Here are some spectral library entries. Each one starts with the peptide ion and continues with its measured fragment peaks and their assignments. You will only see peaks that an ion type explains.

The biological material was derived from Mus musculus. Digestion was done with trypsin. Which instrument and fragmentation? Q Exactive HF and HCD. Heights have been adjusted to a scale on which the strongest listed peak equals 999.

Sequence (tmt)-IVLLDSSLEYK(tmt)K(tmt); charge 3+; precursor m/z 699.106
230.170 999 whole tag
315.259 253 a1
343.254 361 b1
376.275 174 y1
414.327 34 a2
442.323 259 b2
448.802 38 y3^2+
555.407 189 b3
656.898 28 y7^2+
657.399 35 y7^2+ M+1
668.491 60 b4
733.534 30 y2
783.518 105 b5
868.514 23 y11-NH3^2+
870.552 25 b6
896.598 36 y3
957.582 28 b7
1025.640 24 y4
1312.787 27 y7
1427.813 22 y8
Est. probability: 99%

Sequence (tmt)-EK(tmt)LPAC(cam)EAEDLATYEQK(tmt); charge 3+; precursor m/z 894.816
136.076 167 Imm-Y
230.170 999 whole tag
237.123 119 internal-TY-CO
265.118 86 internal-TY
290.080 69 internal-C(cam)E
293.113 46 internal-YE
316.114 52 internal-AED
329.127 55 internal-PAC(cam)
331.217 59 a1
358.738 118 b2^2+
359.212 141 b1
361.118 50 internal-AC(cam)E
376.275 471 y1
415.280 172 b3^2+
458.170 66 internal-PAC(cam)E
487.308 123 y2-NH3
499.326 106 b5^2+
504.334 433 y2
579.341 146 b6^2+
615.367 88 y3-H2O
633.377 351 y3
643.863 223 b7^2+
644.365 252 b7^2+ M+1
679.381 140 b8^2+
688.475 65 a2
716.470 256 b2
743.903 86 b9^2+
744.404 91 b9^2+ M+1
792.412 44 b10-H2O^2+
792.912 52 b10-H2O^2+ M+1
796.440 266 y4
801.416 487 b10^2+
801.559 121 a3
801.917 642 b10^2+ M+1
829.555 225 b3
897.488 278 y5
968.525 226 y6
997.642 56 b5
1081.610 88 y7
1196.635 53 y8
1286.718 42 b7
1601.823 58 b10
1602.825 66 b10 M+1
Est. probability: 99%

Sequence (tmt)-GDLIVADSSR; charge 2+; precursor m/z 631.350
158.093 329 y1-NH3
175.119 750 y1
230.171 999 whole tag
245.125 181 y2-NH3
262.151 44 y2
286.140 79 internal-VAD
287.192 60 b1
331.172 65 y3-H2O
332.157 66 y3-NH3
349.183 949 y3
402.218 842 b2
464.211 81 y4
487.308 73 a3
515.303 601 b3
535.248 53 y5
600.393 100 a4
628.387 698 b4
727.456 186 b5
747.401 96 y7
860.483 258 y8
913.521 84 b7
Est. probability: 99%

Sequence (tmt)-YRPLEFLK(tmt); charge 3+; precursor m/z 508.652
120.081 741 Imm-F
136.076 120 Imm-Y
183.149 176 internal-PL-CO
211.144 127 internal-PL
230.170 636 whole tag
315.184 115 b3-NH3^2+
340.187 160 internal-PLE
365.238 64 a1
376.275 657 y1
393.233 198 b1
444.761 169 b5^2+
487.254 51 internal-PLEF
489.360 523 y2
518.294 46 b6^2+
532.308 999 b2-NH3
549.336 82 b2
629.361 67 b3-NH3
636.428 329 y3
742.445 226 b4-NH3
747.459 65 y4-H2O
765.471 197 y4
871.488 287 b5-NH3
878.555 44 y5
888.514 145 b5
975.609 147 y6
1007.588 80 a6
1018.556 79 b6-NH3
1035.587 79 b6
Est. probability: 99%